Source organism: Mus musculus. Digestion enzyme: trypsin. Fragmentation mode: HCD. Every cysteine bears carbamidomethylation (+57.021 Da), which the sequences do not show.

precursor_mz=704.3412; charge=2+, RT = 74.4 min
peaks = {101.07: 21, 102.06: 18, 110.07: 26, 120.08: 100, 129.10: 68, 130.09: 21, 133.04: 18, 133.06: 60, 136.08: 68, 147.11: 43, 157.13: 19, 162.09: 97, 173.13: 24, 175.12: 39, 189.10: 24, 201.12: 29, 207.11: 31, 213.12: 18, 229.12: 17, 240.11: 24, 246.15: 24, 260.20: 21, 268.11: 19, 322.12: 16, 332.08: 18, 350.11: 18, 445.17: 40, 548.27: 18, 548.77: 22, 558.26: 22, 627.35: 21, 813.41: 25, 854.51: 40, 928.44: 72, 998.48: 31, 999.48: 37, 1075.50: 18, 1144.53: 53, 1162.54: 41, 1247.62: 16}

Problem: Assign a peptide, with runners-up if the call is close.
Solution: RLLEDGEDFSLN
P(correct): 99%

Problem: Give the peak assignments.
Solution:
imm(F) 120.08
b8 928.44
y1 133.06
b10-H2O 1144.53
b10 1162.54
b7 813.41
y2 246.15
b5 627.35
imm(E) 102.06
b9 1075.50
y2-NH3 229.12